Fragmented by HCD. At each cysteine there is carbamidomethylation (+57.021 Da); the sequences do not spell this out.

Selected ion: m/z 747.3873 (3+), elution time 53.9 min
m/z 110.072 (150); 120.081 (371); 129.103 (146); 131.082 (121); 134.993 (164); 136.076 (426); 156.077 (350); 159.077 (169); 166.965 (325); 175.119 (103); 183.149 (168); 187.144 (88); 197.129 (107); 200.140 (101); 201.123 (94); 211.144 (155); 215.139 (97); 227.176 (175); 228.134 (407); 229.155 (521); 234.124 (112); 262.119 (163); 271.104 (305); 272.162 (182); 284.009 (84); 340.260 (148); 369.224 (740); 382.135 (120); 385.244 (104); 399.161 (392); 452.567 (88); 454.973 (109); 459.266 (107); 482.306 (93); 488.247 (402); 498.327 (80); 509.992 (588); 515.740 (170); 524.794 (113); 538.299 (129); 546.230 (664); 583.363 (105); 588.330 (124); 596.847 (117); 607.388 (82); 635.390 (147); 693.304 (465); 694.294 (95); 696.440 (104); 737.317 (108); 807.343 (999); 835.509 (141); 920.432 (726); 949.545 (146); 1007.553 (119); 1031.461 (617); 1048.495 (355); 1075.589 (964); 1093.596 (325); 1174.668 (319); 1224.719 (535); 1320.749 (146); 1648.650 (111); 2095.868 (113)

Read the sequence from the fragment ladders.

Precursor m/z = 747.3873, charge = 3+, neutral mass = 2239.140 Da.

From a start of water plus a proton (19.018), the y ions read from the C-terminal end:
y1 156.077: +137.059 = H
y2 271.104: +115.027 = D
y3 399.161: +128.057 = Q
y4 546.230: +147.069 = F
y5 693.304: +147.074 = F
y6 807.343: +114.039 = N
y7 920.432: +113.089 = L/I
y8 1048.495: +128.063 = Q
Last y ion to MH+: 1191.65 = a stretch that the mass alone does not identify

b ladder as read from the N-terminus, with a proton (1.007) as the base:
b2 159.077: +158.070 = a gap that fits A + S, or G + T (order open)
b3 272.162: +113.085 = L/I
b4 385.244: +113.082 = L/I
b5 498.327: +113.083 = L/I
b6 635.390: +137.063 = H
b8 835.509: +200.119 = a gap that fits L/I + S, or T + V (order open)
b9 949.545: +114.036 = N
b11 1093.596: +144.051 = a gap that fits G + S (order open)

Between the cleavages of b 1093.596 and y 1048.495, by the precursor mass: 99.06 = V

These steps get as far as <158.070>LLLH<200.119>N<144.051>VQLNFFQDH, leaving the gaps open. L is written for L/I.

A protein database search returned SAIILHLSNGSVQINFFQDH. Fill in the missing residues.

SA weighs 158.069, for the gap of 158.070.
LS weighs 200.116, for the gap of 200.119.
GS weighs 144.053, for the gap of 144.051.
Total: 2239.139 Da calculated, 2239.140 Da from the precursor.

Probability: 0.99
Assignments: 807.343 is y6, 1075.589 is b11-H2O, 920.432 is y7, 546.230 is y4, 1031.461 is y8-NH3, 693.304 is y5, 228.134 is internal VQ, 399.161 is y3, 120.081 is imm. F, 1048.495 is y8, 156.077 is y1, 1093.596 is b11, 1174.668 is b12-H2O, 271.104 is y2, 272.162 is b3, 227.176 is internal II, 515.740 is y8-H2O++, 159.077 is b2, 262.119 is internal NF, 110.072 is imm. H, 340.260 is internal IIL, 635.390 is b6, 949.545 is b9, 1320.749 is b13, 835.509 is b8, 538.299 is b11-H2O++, 588.330 is b12-NH3++, 131.082 is a2, 382.135 is y3-NH3, 596.847 is b12++, 234.124 is internal NF-CO, 385.244 is b4, 200.140 is internal VQ-CO, 201.123 is internal LS, 498.327 is b5